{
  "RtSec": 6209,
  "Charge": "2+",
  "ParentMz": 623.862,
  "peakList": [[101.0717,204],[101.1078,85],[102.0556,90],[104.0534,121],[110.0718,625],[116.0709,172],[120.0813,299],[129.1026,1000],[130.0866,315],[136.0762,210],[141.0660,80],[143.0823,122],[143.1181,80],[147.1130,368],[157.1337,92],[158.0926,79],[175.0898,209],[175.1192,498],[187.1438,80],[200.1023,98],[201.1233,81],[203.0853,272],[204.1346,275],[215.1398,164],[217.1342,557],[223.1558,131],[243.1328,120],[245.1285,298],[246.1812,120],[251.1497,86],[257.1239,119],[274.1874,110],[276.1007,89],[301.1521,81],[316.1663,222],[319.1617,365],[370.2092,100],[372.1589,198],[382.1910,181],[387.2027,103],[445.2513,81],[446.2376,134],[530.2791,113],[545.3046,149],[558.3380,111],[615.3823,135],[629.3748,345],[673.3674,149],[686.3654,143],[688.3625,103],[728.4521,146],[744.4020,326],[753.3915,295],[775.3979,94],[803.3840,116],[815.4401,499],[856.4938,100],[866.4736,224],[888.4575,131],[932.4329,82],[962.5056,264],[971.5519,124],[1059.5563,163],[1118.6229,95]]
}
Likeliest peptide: KFENIGAQLVK
Estimated confidence: high
Modified residues: none
Formula: C57H95N15O16
Monoisotopic mass: 1245.7081 Da
Share of listed intensity explained: 24%
Backbone bonds with an ion: 6 of 10
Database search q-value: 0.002
Source protein: Chaperonin GroEL (groEL, Q7WNS4)
Position in protein: 65-75
Protein's organism: Bordetella bronchiseptica
Observed mass: 1245.709 Da
Termini: one end was not made by the enzyme
Order not shown by the fragments: E3-I5, G6-Q8
Marked peaks: immonium Q at 101.0717 | a_1 at 101.1078 | immonium E at 102.0556 | immonium F at 120.0813 | y_1-H2O at 129.1026 | y_1-NH3 at 130.0866 | y_1 at 147.1130 | y_2 at 246.1812 | b_3-H2O at 387.2027 | y_6 at 615.3823 | b_8 at 888.4575 | y_9 at 971.5519 | y_10 at 1118.6229

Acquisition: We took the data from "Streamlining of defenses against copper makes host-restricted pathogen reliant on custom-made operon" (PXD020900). Organism(s): Bordetella bronchiseptica. The sample: material: cells; medium: Stainer-Scholte medium. Peptides were generated by digestion with trypsin. For these measurements the instrument was Q Exactive.